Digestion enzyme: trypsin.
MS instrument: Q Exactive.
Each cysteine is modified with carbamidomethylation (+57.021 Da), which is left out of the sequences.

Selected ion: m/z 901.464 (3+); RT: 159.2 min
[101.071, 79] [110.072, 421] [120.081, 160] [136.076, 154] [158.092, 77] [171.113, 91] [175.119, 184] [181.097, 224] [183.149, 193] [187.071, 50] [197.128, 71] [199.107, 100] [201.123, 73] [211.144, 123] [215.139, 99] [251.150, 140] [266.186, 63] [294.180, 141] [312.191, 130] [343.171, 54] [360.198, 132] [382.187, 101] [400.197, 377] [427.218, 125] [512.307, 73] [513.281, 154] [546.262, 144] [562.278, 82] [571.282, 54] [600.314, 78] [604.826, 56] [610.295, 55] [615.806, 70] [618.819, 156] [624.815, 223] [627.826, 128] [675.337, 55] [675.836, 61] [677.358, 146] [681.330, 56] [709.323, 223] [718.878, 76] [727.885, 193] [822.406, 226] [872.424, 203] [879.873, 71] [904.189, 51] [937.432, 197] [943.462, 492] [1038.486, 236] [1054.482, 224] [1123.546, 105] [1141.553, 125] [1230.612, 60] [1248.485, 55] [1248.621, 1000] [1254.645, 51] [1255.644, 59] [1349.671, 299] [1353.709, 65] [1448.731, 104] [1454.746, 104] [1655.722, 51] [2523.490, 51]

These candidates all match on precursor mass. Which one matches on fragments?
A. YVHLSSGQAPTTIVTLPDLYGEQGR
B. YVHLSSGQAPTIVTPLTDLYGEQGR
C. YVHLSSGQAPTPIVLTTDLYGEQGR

Option B: YVHLSSGQAPTIVTPLTDLYGEQGR. Matched b and y ions by option: 17 for A, 25 for B and 14 for C.

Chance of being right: 99%
Ions assigned:
101.071	Q immonium
110.072	H immonium
136.076	Y immonium
158.092	y1-NH3
171.113	internal PT-CO
175.119	y1
181.097	internal PT-H2O
183.149	internal PL-CO
187.071	internal GE
197.128	internal TI-H2O
199.107	internal PT
201.123	internal LS
211.144	internal PL
215.139	internal TI
251.150	internal HL
294.180	internal PTI-H2O
312.191	internal PTI
343.171	y3-NH3
360.198	y3
382.187	b3-H2O
400.197	b3
427.218	internal PLTD
512.307	internal PTIVT
513.281	b4
546.262	y5
562.278	b11-H2O²⁺
571.282	b11²⁺
600.314	b5
615.806	y11-H2O²⁺
618.819	b12-H2O²⁺
624.815	y11²⁺
627.826	b12²⁺
675.337	y12²⁺
675.836	y12²⁺+i
677.358	b13²⁺
709.323	y6
718.878	b14-H2O²⁺
727.885	b14²⁺
822.406	y7
872.424	b8
937.432	y8
943.462	b9
1038.486	y9
1123.546	b11-H2O
1141.553	b11
1230.612	y11-H2O
1248.621	y11
1254.645	b12
1255.644	b24-H2O²⁺
1349.671	y12
1353.709	b13
1448.731	y13
1454.746	b14